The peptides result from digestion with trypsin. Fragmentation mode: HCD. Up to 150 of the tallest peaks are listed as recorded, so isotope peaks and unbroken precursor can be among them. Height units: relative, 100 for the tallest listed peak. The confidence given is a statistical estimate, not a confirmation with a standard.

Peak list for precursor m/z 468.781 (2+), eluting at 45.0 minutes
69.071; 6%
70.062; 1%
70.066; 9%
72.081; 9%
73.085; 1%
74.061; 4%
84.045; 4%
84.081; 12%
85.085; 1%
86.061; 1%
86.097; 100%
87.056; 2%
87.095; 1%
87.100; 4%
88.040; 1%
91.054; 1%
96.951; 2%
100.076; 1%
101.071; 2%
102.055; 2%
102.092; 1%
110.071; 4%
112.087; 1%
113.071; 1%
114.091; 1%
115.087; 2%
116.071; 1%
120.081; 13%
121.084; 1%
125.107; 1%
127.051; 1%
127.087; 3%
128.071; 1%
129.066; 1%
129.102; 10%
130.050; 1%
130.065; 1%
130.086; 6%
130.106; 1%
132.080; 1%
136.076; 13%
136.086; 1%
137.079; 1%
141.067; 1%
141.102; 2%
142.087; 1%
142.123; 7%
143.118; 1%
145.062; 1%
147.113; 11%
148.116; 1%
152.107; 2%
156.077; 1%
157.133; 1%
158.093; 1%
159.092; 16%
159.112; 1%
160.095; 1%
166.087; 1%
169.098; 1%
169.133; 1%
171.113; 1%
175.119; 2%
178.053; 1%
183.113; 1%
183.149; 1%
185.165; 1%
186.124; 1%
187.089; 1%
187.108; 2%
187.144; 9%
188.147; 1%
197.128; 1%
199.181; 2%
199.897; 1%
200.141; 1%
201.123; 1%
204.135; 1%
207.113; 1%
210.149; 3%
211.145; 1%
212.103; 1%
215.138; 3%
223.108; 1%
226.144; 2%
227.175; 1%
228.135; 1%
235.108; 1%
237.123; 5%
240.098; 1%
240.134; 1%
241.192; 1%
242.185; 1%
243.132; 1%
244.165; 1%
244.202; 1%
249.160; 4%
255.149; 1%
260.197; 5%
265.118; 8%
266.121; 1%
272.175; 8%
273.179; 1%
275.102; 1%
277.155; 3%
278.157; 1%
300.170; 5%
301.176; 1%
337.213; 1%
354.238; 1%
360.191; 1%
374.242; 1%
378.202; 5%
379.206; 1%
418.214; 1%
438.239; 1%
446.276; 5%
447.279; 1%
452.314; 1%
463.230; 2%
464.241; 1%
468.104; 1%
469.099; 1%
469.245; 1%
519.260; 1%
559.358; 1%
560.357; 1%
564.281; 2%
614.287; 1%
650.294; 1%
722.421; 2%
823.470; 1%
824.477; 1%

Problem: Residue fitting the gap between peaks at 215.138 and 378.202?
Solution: The residue mass of tyrosine (Y) is 163.063, which matches the gap of 163.064.

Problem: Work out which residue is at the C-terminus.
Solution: K, lysine.

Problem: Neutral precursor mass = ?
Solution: 935.547 Da, the result of (m/z minus 1.00728) times 2.

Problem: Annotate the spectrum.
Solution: 147.113 y1, 260.197 y2, 446.276 y3, 559.358 y4, 722.421 y5, 823.470 y6, 215.138 b2, 378.202 b3, 129.102 y1-H2O, 130.086 y1-NH3, 242.185 y2-H2O, 197.128 b2-H2O, 360.191 b3-H2O, 187.144 a2, 237.123 int(TY-CO), 249.160 int(YI-CO), 265.118 int(TY), 272.175 int(IW-CO), 277.155 int(YI), 300.170 int(IW), 463.230 int(YIW), 564.281 int(TYIW), 74.061 immonium T, 84.081 immonium K-NH3, 86.097 immonium L/I, 136.076 immonium Y, 159.092 immonium W, 85.085 immonium K-NH3 isotope, 87.100 immonium L/I isotope, 137.079 immonium Y isotope, 148.116 y1 isotope, 160.095 immonium W isotope, 188.147 a2 isotope, 266.121 int(TY) isotope, 273.179 int(IW-CO) isotope, 278.157 int(YI) isotope, 301.176 int(IW) isotope, 379.206 b3 isotope, 447.279 y3 isotope, 560.357 y4 isotope, 824.477 y6 isotope

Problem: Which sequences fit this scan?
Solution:
#1 ITYIWIK (near certain, 98%)

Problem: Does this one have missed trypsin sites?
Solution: No site was missed.